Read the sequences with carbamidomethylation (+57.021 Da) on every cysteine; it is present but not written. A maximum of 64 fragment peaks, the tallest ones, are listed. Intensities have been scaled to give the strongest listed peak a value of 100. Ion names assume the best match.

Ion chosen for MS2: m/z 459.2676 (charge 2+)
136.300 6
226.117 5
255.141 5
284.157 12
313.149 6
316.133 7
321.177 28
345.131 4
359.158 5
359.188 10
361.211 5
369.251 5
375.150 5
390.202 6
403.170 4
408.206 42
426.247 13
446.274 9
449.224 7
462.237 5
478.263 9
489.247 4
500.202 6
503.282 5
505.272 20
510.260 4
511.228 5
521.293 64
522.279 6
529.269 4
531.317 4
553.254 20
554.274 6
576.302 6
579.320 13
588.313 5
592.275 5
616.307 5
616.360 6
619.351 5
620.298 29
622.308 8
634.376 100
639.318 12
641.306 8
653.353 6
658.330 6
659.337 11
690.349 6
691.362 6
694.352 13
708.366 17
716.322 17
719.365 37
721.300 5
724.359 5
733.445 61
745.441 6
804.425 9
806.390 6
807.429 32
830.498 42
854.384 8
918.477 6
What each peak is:
- y6, 634.38
- y5, 521.29
- y7, 733.45
- y8, 830.50
- y4, 408.21
- y3, 321.18
- b3, 284.16
- y6-H2O, 616.36
- y4-H2O, 390.20
- y5-H2O, 503.28
Peptide call: SPVILSSSK (prob. 99%)
Mods: none | Chemical formula: C40H72N10O14 | Monoisotopic mass: 916.5229 Da | Intensity explained: 43% | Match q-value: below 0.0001 | Source protein: Atypical kinase COQ8, mitochondrial (coq8, Q92338) | Protein positions: 170-178 | Taxon: Schizosaccharomyces pombe

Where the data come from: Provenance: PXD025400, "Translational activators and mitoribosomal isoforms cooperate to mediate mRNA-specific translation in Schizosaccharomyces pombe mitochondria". The sample material stems from Schizosaccharomyces pombe 927. Sample conditions: material: mitochondria; extract: anti-cMyc immunoprecipitate. Proteins were cut into peptides with trypsin. These spectra were measured on timsTOF Pro.